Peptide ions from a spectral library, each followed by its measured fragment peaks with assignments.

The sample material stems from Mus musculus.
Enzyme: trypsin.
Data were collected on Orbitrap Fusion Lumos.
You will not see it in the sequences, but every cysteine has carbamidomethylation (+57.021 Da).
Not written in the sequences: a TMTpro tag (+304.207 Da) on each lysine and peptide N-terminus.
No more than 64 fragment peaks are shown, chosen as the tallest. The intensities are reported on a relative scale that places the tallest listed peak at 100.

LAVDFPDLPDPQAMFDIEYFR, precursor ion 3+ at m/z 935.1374
<peaks>
#1 x:110.071, height:5
#2 x:115.087, height:8
#3 x:120.081, height:44, annotation:imm. F
#4 x:136.076, height:12, annotation:imm. Y
#5 x:158.092, height:3, annotation:y1-NH3+
#6 x:169.097, height:5
#7 x:169.133, height:4
#8 x:175.119, height:13, annotation:y1+
#9 x:183.149, height:3
#10 x:185.092, height:8, annotation:int. PD-CO
#11 x:197.128, height:3
#12 x:198.124, height:5, annotation:int. PQ-CO
#13 x:201.123, height:5
#14 x:212.103, height:4
#15 x:213.087, height:35, annotation:int. PD
#16 x:226.118, height:23, annotation:int. PQ
#17 x:230.170, height:12
#18 x:232.177, height:4
#19 x:235.108, height:4
#20 x:243.134, height:3, annotation:int. IE
#21 x:280.165, height:3
#22 x:283.144, height:4
#23 x:297.156, height:17, annotation:int. PQA
#24 x:305.161, height:5, annotation:y2-NH3+
#25 x:305.214, height:14, annotation:intact tag
#26 x:322.187, height:5, annotation:y2+
#27 x:323.225, height:4
#28 x:326.171, height:8, annotation:int. PDL
#29 x:333.188, height:3
#30 x:360.155, height:5, annotation:int. DFP
#31 x:388.288, height:4
#32 x:390.303, height:11, annotation:a1+
#33 x:406.263, height:3
#34 x:418.299, height:39, annotation:b1+
#35 x:428.196, height:3, annotation:int. PQAM
#36 x:438.199, height:3, annotation:int. PDPQ
#37 x:451.320, height:27
#38 x:485.250, height:16, annotation:y3+
#39 x:489.335, height:42, annotation:b2+
#40 x:548.373, height:3
#41 x:564.403, height:10
#42 x:588.404, height:20, annotation:b3+
#43 x:614.293, height:8, annotation:y4+
#44 x:628.434, height:3
#45 x:652.398, height:8
#46 x:690.291, height:5, annotation:int. PQAMFD
#47 x:703.430, height:100, annotation:b4+
#48 x:727.377, height:41, annotation:y5+
#49 x:751.467, height:10
#50 x:755.404, height:10
#51 x:822.503, height:22, annotation:a5+
#52 x:842.405, height:15, annotation:y6+
#53 x:850.498, height:45, annotation:b5+
#54 x:989.471, height:23, annotation:y7+
#55 x:1020.550, height:10
#56 x:1062.577, height:38, annotation:b7+
#57 x:1120.510, height:28, annotation:y8+
#58 x:1175.658, height:7, annotation:b8+
#59 x:1191.548, height:39, annotation:y9+
#60 x:1302.582, height:8, annotation:y10-NH3+
#61 x:1320.607, height:6
#62 x:1416.657, height:75, annotation:y11+
#63 x:1517.791, height:3
#64 x:1628.736, height:13, annotation:y13+
</peaks>
Confidence in the match: almost certain

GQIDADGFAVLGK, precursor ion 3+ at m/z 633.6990
<peaks>
#1 x:110.071, height:9
#2 x:120.081, height:60, annotation:imm. F
#3 x:136.076, height:8
#4 x:143.118, height:3
#5 x:159.076, height:3, annotation:int. DA-CO
#6 x:173.128, height:3
#7 x:175.119, height:4
#8 x:177.102, height:5, annotation:int. GF-CO
#9 x:185.165, height:3
#10 x:187.071, height:4, annotation:int. DA
#11 x:201.123, height:3, annotation:int. ID-CO
#12 x:205.097, height:3, annotation:int. GF
#13 x:229.118, height:5, annotation:int. ID
#14 x:230.170, height:13
#15 x:232.177, height:3
#16 x:244.093, height:6, annotation:int. ADG
#17 x:302.098, height:5, annotation:int. DAD
#18 x:305.214, height:13, annotation:intact tag
#19 x:323.225, height:6
#20 x:345.157, height:3
#21 x:359.120, height:3, annotation:int. DADG
#22 x:362.236, height:4, annotation:b1+
#23 x:388.288, height:6
#24 x:392.247, height:3
#25 x:404.283, height:11
#26 x:418.298, height:4
#27 x:450.317, height:2
#28 x:451.320, height:38, annotation:y1+
#29 x:462.299, height:3, annotation:a2+
#30 x:465.299, height:2
#31 x:475.320, height:3
#32 x:490.294, height:37, annotation:b2+
#33 x:503.351, height:11
#34 x:505.331, height:4
#35 x:508.341, height:74, annotation:y2+
#36 x:558.357, height:5
#37 x:562.352, height:4
#38 x:564.404, height:3
#39 x:574.386, height:16
#40 x:579.379, height:4
#41 x:586.352, height:5, annotation:b3-NH3+
#42 x:592.327, height:2
#43 x:603.378, height:30, annotation:b3+
#44 x:606.379, height:4
#45 x:621.425, height:39, annotation:y3+
#46 x:694.403, height:4
#47 x:702.445, height:4
#48 x:711.363, height:5
#49 x:718.405, height:53, annotation:b4+
#50 x:720.493, height:10, annotation:y4+
#51 x:759.467, height:13
#52 x:789.442, height:22, annotation:b5+
#53 x:791.530, height:4, annotation:y5+
#54 x:820.427, height:5
#55 x:838.453, height:3
#56 x:848.421, height:11
#57 x:894.521, height:3
#58 x:904.468, height:24, annotation:b6+
#59 x:943.479, height:6, annotation:b7-H2O+
#60 x:961.489, height:100, annotation:b7+
#61 x:1062.552, height:3
#62 x:1080.562, height:5, annotation:a8+
#63 x:1108.558, height:8, annotation:b8+
#64 x:1179.594, height:12, annotation:b9+
</peaks>
Confidence in the match: almost certain

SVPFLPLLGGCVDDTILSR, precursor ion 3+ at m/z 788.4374
<peaks>
#1 x:120.081, height:12, annotation:imm. F
#2 x:136.076, height:6
#3 x:158.092, height:3, annotation:y1-NH3+
#4 x:159.091, height:3
#5 x:175.119, height:13, annotation:y1+
#6 x:183.149, height:32, annotation:int. LP-CO
#7 x:201.123, height:3, annotation:int. LS
#8 x:211.144, height:22, annotation:int. LP
#9 x:212.103, height:4
#10 x:213.087, height:3
#11 x:230.170, height:8
#12 x:245.128, height:4, annotation:int. PF
#13 x:262.151, height:6, annotation:y2+
#14 x:275.081, height:4, annotation:int. GGC
#15 x:305.214, height:9, annotation:intact tag
#16 x:312.154, height:3
#17 x:323.225, height:3
#18 x:324.228, height:5, annotation:int. LPL
#19 x:358.209, height:4, annotation:y3-NH3+
#20 x:374.235, height:3
#21 x:375.235, height:6, annotation:y3+
#22 x:388.288, height:4
#23 x:392.246, height:23, annotation:b1+
#24 x:404.282, height:3
#25 x:418.298, height:4
#26 x:433.273, height:4
#27 x:451.320, height:19
#28 x:463.320, height:9, annotation:a2+
#29 x:473.305, height:10, annotation:b2-H2O+
#30 x:473.792, height:3
#31 x:488.319, height:5, annotation:y4+
#32 x:491.315, height:75, annotation:b2+
#33 x:505.330, height:9
#34 x:522.357, height:3
#35 x:548.300, height:5
#36 x:576.367, height:3
#37 x:588.367, height:12, annotation:b3+
#38 x:589.366, height:34, annotation:y5+
#39 x:618.377, height:3
#40 x:676.358, height:6
#41 x:689.451, height:3
#42 x:704.393, height:27, annotation:y6+
#43 x:707.440, height:19, annotation:a4+
#44 x:735.435, height:100, annotation:b4+
#45 x:747.395, height:4
#46 x:761.436, height:3
#47 x:770.472, height:7
#48 x:819.419, height:19, annotation:y7+
#49 x:820.524, height:14, annotation:a5+
#50 x:833.466, height:3
#51 x:848.519, height:91, annotation:b5+
#52 x:862.422, height:12
#53 x:918.487, height:13, annotation:y8+
#54 x:1003.523, height:10
#55 x:1058.656, height:5, annotation:b7+
#56 x:1078.518, height:7, annotation:y9+
#57 x:1116.606, height:7
#58 x:1135.538, height:22, annotation:y10+
#59 x:1148.551, height:6
#60 x:1174.549, height:4, annotation:y11-H2O+
#61 x:1192.559, height:79, annotation:y11+
#62 x:1305.643, height:29, annotation:y12+
#63 x:1418.725, height:5, annotation:y13+
#64 x:1515.778, height:15, annotation:y14+
</peaks>
Confidence in the match: almost certain

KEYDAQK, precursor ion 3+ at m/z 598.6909
<peaks>
#1 x:110.071, height:9
#2 x:147.076, height:10
#3 x:173.150, height:5
#4 x:175.119, height:7
#5 x:230.170, height:38
#6 x:232.177, height:7
#7 x:240.098, height:5
#8 x:241.082, height:4
#9 x:258.101, height:6
#10 x:305.214, height:31, annotation:intact tag
#11 x:342.632, height:6
#12 x:388.288, height:18
#13 x:407.152, height:6
#14 x:420.241, height:7
#15 x:433.272, height:6
#16 x:451.319, height:100, annotation:y1+
#17 x:494.293, height:4
#18 x:528.202, height:6
#19 x:550.388, height:6
#20 x:556.196, height:9
#21 x:562.315, height:18
#22 x:562.351, height:4, annotation:y2-NH3+
#23 x:572.828, height:15, annotation:b4++
#24 x:579.383, height:12, annotation:y2+
#25 x:582.395, height:8
#26 x:607.409, height:16
#27 x:611.350, height:7
#28 x:612.351, height:9
#29 x:650.414, height:20, annotation:y3+
#30 x:685.238, height:13
#31 x:693.355, height:10
#32 x:698.381, height:13
#33 x:716.357, height:5
#34 x:765.441, height:6, annotation:y4+
#35 x:782.948, height:5
#36 x:813.297, height:5
#37 x:814.281, height:20
#38 x:821.413, height:10
#39 x:913.350, height:5
#40 x:928.503, height:4, annotation:y5+
#41 x:950.453, height:8
#42 x:984.513, height:11
#43 x:987.522, height:14
#44 x:989.528, height:14
#45 x:1040.599, height:8
#46 x:1041.394, height:4
#47 x:1057.547, height:13, annotation:y6+
#48 x:1075.585, height:5
#49 x:1144.646, height:8, annotation:b4+
#50 x:1188.615, height:11
#51 x:1408.767, height:9
#52 x:1460.770, height:6
#53 x:1464.788, height:6
#54 x:1466.789, height:8
#55 x:1473.788, height:9
#56 x:1475.778, height:8
#57 x:1477.795, height:7
#58 x:1479.799, height:19
#59 x:1481.808, height:24
#60 x:1483.813, height:25
#61 x:1485.813, height:17
#62 x:1633.920, height:9
#63 x:1637.933, height:46
#64 x:1793.056, height:14
</peaks>
Confidence in the match: almost certain

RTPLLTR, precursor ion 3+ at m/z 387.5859
<peaks>
#1 x:110.071, height:36
#2 x:112.087, height:16, annotation:imm. R-NH3
#3 x:115.086, height:18
#4 x:116.070, height:12
#5 x:120.081, height:7
#6 x:144.077, height:7
#7 x:149.176, height:55
#8 x:151.183, height:8
#9 x:157.108, height:6, annotation:y1-H2O+
#10 x:158.092, height:28, annotation:y1-NH3+
#11 x:175.119, height:100, annotation:y1+
#12 x:183.149, height:18
#13 x:211.144, height:20
#14 x:213.135, height:6
#15 x:215.126, height:7
#16 x:215.139, height:6
#17 x:230.170, height:16
#18 x:231.161, height:14, annotation:b1++
#19 x:238.163, height:12
#20 x:241.129, height:8
#21 x:248.194, height:7
#22 x:251.144, height:13
#23 x:259.140, height:24, annotation:y2-NH3+
#24 x:276.167, height:15, annotation:y2+
#25 x:304.211, height:7
#26 x:305.214, height:40, annotation:intact tag
#27 x:312.178, height:16
#28 x:322.241, height:9
#29 x:323.225, height:29
#30 x:372.224, height:11, annotation:y3-NH3+
#31 x:374.236, height:17
#32 x:389.251, height:34, annotation:y3+
#33 x:392.247, height:32
#34 x:425.262, height:14
#35 x:434.284, height:22
#36 x:444.289, height:23
#37 x:445.273, height:6
#38 x:446.276, height:10
#39 x:451.320, height:14
#40 x:463.284, height:15
#41 x:464.286, height:37
#42 x:502.335, height:30, annotation:y4+
#43 x:517.342, height:7
#44 x:534.368, height:7, annotation:a2+
#45 x:545.337, height:25, annotation:b2-NH3+
#46 x:555.362, height:6
#47 x:587.381, height:6
#48 x:589.387, height:13
#49 x:598.405, height:7
#50 x:599.388, height:73, annotation:y5+
#51 x:617.383, height:10
#52 x:617.446, height:11
#53 x:623.376, height:7
#54 x:656.409, height:29
#55 x:700.436, height:21, annotation:y6+
#56 x:711.435, height:8
#57 x:744.505, height:21
#58 x:773.564, height:8
#59 x:824.512, height:10
#60 x:895.551, height:6
#61 x:988.602, height:6
#62 x:1000.610, height:13
#63 x:1005.625, height:25
#64 x:1159.745, height:8
</peaks>
Confidence in the match: almost certain

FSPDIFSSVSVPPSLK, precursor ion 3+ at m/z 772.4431
<peaks>
#1 x:110.071, height:6
#2 x:120.080, height:39, annotation:imm. F
#3 x:136.075, height:7
#4 x:159.091, height:3
#5 x:159.112, height:4
#6 x:169.097, height:3
#7 x:175.071, height:3, annotation:int. SS
#8 x:175.119, height:4
#9 x:185.092, height:4, annotation:int. SP
#10 x:213.087, height:5, annotation:int. PD
#11 x:230.170, height:12
#12 x:232.176, height:3
#13 x:256.129, height:6
#14 x:261.155, height:3
#15 x:282.143, height:3, annotation:int. PPS
#16 x:286.118, height:4
#17 x:305.214, height:12, annotation:intact tag
#18 x:308.197, height:4
#19 x:323.225, height:4
#20 x:343.161, height:4
#21 x:376.201, height:3
#22 x:376.251, height:3
#23 x:388.287, height:7
#24 x:418.298, height:4
#25 x:451.320, height:38, annotation:y1+
#26 x:452.282, height:14, annotation:b1+
#27 x:461.304, height:4
#28 x:463.197, height:4
#29 x:508.339, height:3
#30 x:522.357, height:5
#31 x:539.315, height:23, annotation:b2+
#32 x:552.368, height:6
#33 x:564.404, height:16, annotation:y2+
#34 x:574.387, height:7
#35 x:603.378, height:3
#36 x:604.363, height:3
#37 x:651.436, height:21, annotation:y3+
#38 x:669.426, height:5
#39 x:672.399, height:4
#40 x:673.457, height:5
#41 x:679.429, height:3
#42 x:690.415, height:6
#43 x:728.425, height:3
#44 x:741.421, height:4
#45 x:748.488, height:41, annotation:y4+
#46 x:751.394, height:97, annotation:b4+
#47 x:801.515, height:3
#48 x:818.458, height:4
#49 x:836.482, height:5, annotation:a5+
#50 x:845.541, height:100, annotation:y5+
#51 x:855.464, height:4
#52 x:864.478, height:79, annotation:b5+
#53 x:918.520, height:8
#54 x:954.521, height:8
#55 x:983.552, height:3, annotation:a6+
#56 x:1011.547, height:19, annotation:b6+
#57 x:1080.568, height:6, annotation:b7-H2O+
#58 x:1083.575, height:6
#59 x:1098.577, height:7, annotation:b7+
#60 x:1104.588, height:4
#61 x:1167.601, height:9, annotation:b8-H2O+
#62 x:1185.611, height:3, annotation:b8+
#63 x:1261.713, height:5
#64 x:1353.703, height:8, annotation:b10-H2O+
</peaks>
Confidence in the match: almost certain